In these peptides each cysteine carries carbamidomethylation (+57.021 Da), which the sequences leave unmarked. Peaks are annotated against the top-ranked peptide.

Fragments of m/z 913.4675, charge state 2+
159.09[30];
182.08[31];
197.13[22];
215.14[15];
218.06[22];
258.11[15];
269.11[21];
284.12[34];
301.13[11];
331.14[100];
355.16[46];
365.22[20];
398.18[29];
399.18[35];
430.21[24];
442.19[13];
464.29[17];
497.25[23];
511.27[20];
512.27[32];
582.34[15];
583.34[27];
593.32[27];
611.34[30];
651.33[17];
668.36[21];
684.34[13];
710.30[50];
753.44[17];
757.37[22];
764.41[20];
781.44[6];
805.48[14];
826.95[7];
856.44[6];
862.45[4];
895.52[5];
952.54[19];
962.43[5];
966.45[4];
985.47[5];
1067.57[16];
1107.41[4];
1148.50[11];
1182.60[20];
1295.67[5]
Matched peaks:
mz,ion
365.22,y3
464.29,y4
593.32,y5
805.48,y7
952.54,y8
1067.57,y9
1182.60,y10
1295.67,y11
215.14,b2
197.13,b2-H2O
Peptide candidates:
  LTDNSLDN[+0.9840]FLVEVFAK [almost certain]
Formula: C83H128N18O28 | Calculated mass: 1824.9145 Da | Share of listed intensity explained: 19% | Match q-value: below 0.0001 | Species: Salmo salar

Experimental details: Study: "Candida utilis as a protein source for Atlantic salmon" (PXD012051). The sample derives from Salmo salar. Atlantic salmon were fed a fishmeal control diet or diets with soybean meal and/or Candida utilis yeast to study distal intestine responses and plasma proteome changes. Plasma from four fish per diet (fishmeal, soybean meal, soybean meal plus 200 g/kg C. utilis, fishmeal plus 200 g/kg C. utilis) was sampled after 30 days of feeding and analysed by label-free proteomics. The sample: material: blood plasma. Digestion: trypsin. Note that the instrument was Q Exactive.